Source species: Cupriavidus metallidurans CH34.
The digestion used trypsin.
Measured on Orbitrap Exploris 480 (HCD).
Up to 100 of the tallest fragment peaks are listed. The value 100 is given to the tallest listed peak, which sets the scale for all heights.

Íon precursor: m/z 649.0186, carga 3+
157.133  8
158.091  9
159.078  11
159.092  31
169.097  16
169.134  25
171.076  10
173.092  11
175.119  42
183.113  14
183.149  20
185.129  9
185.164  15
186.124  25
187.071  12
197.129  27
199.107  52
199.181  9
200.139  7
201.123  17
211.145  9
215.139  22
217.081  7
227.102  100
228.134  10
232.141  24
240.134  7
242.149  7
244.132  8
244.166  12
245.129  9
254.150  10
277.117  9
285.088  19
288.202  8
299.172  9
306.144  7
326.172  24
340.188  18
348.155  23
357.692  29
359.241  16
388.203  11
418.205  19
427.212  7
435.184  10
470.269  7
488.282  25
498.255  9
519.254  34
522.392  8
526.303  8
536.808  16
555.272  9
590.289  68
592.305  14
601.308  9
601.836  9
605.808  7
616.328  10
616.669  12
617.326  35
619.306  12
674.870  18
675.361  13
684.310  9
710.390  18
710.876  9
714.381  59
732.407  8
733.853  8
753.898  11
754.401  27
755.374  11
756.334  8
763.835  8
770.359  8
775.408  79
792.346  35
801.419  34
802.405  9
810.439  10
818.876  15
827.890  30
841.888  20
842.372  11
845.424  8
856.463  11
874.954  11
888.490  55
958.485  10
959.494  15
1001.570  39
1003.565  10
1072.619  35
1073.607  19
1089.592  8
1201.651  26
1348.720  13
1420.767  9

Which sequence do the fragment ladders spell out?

With m/z 649.0186 and charge 3+, the precursor has a neutral mass of 1944.034 Da.

y series, C-terminal residue first, counted from water plus a proton (19.018):
y1 175.119: +156.101 = R
y2 232.141: +57.022 = G
y? 418.205: +186.064 = a mass that would fit W, or A + D, or E + G
y? 519.254: +101.049 = T
y? 590.289: +71.035 = A
y? 775.408: +185.119 = K(+57.02)
y? 888.490: +113.082 = L/I
y? 1001.570: +113.080 = L/I
y? 1072.619: +71.049 = A
y? 1201.651: +129.032 = E
y? 1348.720: +147.069 = F
From the last y ion to the intact peptide (MH+): 596.32 = residues left unassigned

The b ladder begins at 1.007 (a proton) and is read from the N-terminus:
b2 197.129: +196.122 = a mass that would fit P + V
b3 326.172: +129.043 = E

Given the precursor mass, the b ion at 326.172 and the y ion at 1348.720 break bonds that are 271.16 apart: residues left unassigned

Sequence with mass gaps: [gap 196.122]E[gap 271.16]FEALLK[Carbamidomethyl]AT[gap 186.064]GR. Read L as L or I.

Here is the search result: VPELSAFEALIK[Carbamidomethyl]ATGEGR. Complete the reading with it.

196.122 Da is VP, whose residues add up to 196.121.
271.16 Da is LSA, whose residues add up to 271.153.
186.064 Da is GE, whose residues add up to 186.064.
Calculated mass 1944.032 Da; observed 1944.034 Da.

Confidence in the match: 90%
Assigned peaks: 175.119 -> y1+, 232.141 -> y2+, 418.205 -> y4+, 519.254 -> y5+, 590.289 -> y6+, 775.408 -> y7+, 388.203 -> y7++, 888.490 -> y8+, 1001.570 -> y9+, 1072.619 -> y10+, 536.808 -> y10++, 1201.651 -> y11+, 1348.720 -> y12+, 674.870 -> y12++, 710.390 -> y13++, 753.898 -> y14++, 810.439 -> y15++, 874.954 -> y16++, 197.129 -> b2+, 326.172 -> b3+, 158.091 -> y1-NH3+, 169.134 -> a2+, 306.144 -> int SAF, 340.188 -> int PEL, 348.155 -> int AFE, 435.184 -> int SAFE, 498.255 -> int PELSA